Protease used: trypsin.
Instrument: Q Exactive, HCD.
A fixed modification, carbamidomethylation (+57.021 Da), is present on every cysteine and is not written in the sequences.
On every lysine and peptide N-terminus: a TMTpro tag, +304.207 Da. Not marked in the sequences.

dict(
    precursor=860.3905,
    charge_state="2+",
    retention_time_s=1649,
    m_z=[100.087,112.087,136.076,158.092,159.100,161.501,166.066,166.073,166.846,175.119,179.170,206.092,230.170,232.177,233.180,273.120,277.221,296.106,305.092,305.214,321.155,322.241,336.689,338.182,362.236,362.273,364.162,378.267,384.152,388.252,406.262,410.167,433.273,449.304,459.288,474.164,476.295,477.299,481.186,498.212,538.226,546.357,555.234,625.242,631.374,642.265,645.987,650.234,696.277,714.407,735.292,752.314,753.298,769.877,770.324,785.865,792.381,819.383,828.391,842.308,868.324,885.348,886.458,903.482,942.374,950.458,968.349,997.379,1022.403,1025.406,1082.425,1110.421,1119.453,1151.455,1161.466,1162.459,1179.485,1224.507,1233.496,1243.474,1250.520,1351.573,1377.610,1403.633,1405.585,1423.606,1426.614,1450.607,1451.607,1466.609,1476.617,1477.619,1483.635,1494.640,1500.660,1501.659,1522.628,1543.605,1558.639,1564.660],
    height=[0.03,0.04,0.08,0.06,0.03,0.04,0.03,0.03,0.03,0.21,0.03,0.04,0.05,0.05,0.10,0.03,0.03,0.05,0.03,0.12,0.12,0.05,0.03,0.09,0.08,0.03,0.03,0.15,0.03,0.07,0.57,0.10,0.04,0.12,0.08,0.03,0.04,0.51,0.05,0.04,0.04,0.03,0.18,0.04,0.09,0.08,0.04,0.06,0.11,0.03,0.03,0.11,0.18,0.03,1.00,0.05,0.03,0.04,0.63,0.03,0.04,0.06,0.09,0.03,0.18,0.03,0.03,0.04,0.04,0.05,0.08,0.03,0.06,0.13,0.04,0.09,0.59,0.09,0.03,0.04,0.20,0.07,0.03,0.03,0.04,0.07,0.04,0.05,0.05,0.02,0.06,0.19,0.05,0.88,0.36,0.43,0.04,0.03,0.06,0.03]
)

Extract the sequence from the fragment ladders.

The precursor, m/z 860.3905 with charge state 2+, has neutral mass 1718.766 Da.

y ladder (C-terminus first), start = water + proton (19.018):
y1 175.119: +156.101 = R
y2 338.182: +163.063 = Y
y3 498.212: +160.030 = C(+57.02)
y4 555.234: +57.022 = G
y5 642.265: +87.031 = S
y6 770.324: +128.059 = Q
y7 885.348: +115.024 = D
y8 942.374: +57.026 = G
y 1243.474: +301.100 = a gap consistent with D + W
Delta mass, final y ion to intact peptide (MH+): 476.30 = a gap consistent with A + T, after taking off the terminal +304.21

Reading from the N-terminal end, the b series starts at a proton (1.007):
b1 406.262: +405.255 = T with the terminal +304.21
b2 477.299: +71.037 = A
b4 631.374: +154.075 = a gap consistent with G + P
b 950.458: +319.084 = a gap that this step does not resolve

b 631.374 plus y 942.374 differs from the neutral mass plus two protons by 147.03 = M(+15.99)

That gives TA[154.075 Da]M(+15.99)GDQSGCYR; these steps do not settle the rest.

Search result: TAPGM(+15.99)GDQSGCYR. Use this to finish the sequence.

- PG: calculated 154.074, observed 154.075
Whole peptide: calculated 1718.768 Da, measured 1718.766.

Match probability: 0.99
Peak labels: 112.087 (imm(R-NH3)); 136.076 (imm(Y)); 158.092 (y_1-NH3); 175.119 (y_1); 273.120 (QSG internal); 305.092 (SGC internal); 305.214 (intact tag); 321.155 (y_2-NH3); 338.182 (y_2); 378.267 (a_1); 406.262 (b_1); 449.304 (a_2); 459.288 (b_2-H2O); 474.164 (PGM(+15.99)GD internal); 477.299 (b_2); 481.186 (y_3-NH3); 498.212 (y_3); 546.357 (a_3); 555.234 (y_4); 625.242 (y_5-NH3); 631.374 (b_4); 642.265 (y_5); 714.407 (b_5-CH4SO); 752.314 (y_6-H2O); 753.298 (y_6-NH3); 770.324 (y_6); 828.391 (precursor-CH4SO²⁺); 868.324 (y_7-NH3); 885.348 (y_7); 886.458 (b_7-CH4SO); 942.374 (y_8); 950.458 (b_7); 1025.406 (y_9-CH4SO); 1082.425 (y_10-CH4SO); 1179.485 (y_11-CH4SO); 1243.474 (y_11); 1250.520 (y_12-CH4SO)